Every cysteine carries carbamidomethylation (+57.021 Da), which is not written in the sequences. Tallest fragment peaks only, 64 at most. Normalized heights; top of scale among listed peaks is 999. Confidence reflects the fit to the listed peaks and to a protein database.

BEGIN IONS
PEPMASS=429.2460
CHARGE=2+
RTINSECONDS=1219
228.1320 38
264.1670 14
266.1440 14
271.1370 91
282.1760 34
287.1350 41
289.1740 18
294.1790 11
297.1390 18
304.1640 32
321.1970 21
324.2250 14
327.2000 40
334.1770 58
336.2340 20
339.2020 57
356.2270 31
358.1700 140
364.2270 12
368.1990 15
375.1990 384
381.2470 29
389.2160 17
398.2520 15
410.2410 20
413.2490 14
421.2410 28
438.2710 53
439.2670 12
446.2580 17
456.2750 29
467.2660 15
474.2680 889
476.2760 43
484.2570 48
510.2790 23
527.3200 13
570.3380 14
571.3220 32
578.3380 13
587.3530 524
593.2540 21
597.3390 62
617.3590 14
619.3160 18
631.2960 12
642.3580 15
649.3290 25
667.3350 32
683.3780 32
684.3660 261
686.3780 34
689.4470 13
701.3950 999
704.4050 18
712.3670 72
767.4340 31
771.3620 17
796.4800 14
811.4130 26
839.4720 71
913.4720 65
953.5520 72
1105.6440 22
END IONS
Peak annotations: 304.16 y2 +ER; 375.20 y3 +A; 474.27 y4 +V; 587.35 y5 +I; 294.18 y5++; 701.40 y6 +N; 271.14 b3 +GVN; 683.38 b7; 287.14 y2-NH3; 358.17 y3-NH3; 684.37 y6-NH3
Leading candidate: GVNIVAER
Reliability: confident, 99%
Formula: C36H64N12O12; Precursor error: +0.9 ppm; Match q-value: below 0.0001; From protein: Outer membrane receptor for ferrienterochelin and colicins (SAMN05444388_103236, A0A1M5KW87); Protein positions: 113-120; Taxon: Flavobacterium johnsoniae; Precursor neutral mass: 856.477 Da; Order not shown by the fragments: G1-V2

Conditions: Organism of origin: Flavobacterium johnsoniae. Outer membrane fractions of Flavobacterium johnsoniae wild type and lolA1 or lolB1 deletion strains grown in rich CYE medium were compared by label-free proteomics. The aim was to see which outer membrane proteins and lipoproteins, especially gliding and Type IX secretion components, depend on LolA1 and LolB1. The peptides come from proteins digested with trypsin. Acquired on timsTOF Pro.